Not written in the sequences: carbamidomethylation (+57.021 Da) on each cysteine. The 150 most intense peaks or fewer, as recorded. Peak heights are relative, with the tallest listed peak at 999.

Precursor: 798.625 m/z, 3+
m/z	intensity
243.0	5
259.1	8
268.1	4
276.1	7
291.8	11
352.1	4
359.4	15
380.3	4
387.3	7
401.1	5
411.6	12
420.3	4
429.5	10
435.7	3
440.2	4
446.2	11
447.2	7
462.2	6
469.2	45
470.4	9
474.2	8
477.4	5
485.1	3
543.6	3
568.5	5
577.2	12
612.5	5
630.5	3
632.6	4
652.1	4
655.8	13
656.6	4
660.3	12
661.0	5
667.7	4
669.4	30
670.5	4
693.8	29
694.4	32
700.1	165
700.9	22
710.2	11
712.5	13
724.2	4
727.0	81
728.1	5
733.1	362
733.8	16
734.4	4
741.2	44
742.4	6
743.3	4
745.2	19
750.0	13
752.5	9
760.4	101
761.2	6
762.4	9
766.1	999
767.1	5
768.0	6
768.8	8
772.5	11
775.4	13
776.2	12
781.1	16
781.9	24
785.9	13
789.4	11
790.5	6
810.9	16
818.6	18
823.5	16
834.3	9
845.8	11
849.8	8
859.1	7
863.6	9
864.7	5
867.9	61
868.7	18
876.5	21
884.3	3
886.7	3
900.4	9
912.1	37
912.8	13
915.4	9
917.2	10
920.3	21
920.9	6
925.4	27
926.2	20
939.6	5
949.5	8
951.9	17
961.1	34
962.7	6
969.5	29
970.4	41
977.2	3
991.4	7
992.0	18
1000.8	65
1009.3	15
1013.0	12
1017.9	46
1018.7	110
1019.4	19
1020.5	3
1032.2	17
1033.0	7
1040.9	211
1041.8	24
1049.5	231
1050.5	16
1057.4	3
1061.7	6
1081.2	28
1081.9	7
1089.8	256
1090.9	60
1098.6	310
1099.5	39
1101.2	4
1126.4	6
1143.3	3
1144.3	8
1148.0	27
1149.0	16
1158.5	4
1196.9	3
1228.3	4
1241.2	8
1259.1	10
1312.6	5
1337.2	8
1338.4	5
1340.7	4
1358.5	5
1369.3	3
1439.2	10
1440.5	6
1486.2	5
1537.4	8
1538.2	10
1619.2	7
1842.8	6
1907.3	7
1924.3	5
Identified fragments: y7^2+ at 469.2, y11^2+ at 669.4, y12^2+ +D at 727.0, y14^2+ +DS[Phospho] at 867.9, y16^2+ +AD at 961.1, y17^2+ +D at 1018.7, y18^2+ +C at 1098.6, y19^2+ +V at 1148.0, b17^2+ at 1017.9, y7-NH3 at 920.3, y15-H3PO4^2+ at 876.5, y16-H3PO4^2+ at 912.1, y18-H3PO4^2+ at 1049.5, y18-H3PO4^3+ at 700.1, y18-H2O^2+ or y18-NH3^2+ at 1089.8, prec-H3PO4^3+ at 766.1
Interpretation: VVCDADDS[Phospho]DSDVVS[Phospho]DKS[Phospho]GKR
Confidence: leaning, 75%
Other candidates: VVCDADDS[Phospho]DS[Phospho]DVVSDKS[Phospho]GKR [doubtful, 10%]; VVCDADDS[Phospho]DS[Phospho]DVVS[Phospho]DKSGKR [doubtful, 5%]
The site of the modification is ambiguous.
Source protein: Protein IWS1 homolog (Iws1, Q8C1D8)
Position in protein: 359-378
Organism: Mus musculus
Measured neutral mass: 2392.853 Da

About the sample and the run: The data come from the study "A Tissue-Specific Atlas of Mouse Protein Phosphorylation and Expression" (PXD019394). Source species: Mus musculus. Experimental condition: run type: fraction series; material: testis; extract: phosphopeptides, SCX-IMAC enrichment; fraction: 10. For digestion, trypsin was used. The instrument in this experiment was LTQ Orbitrap; ions were fragmented by CID. Fragments were measured at unit resolution, so match them within 0.5 m/z.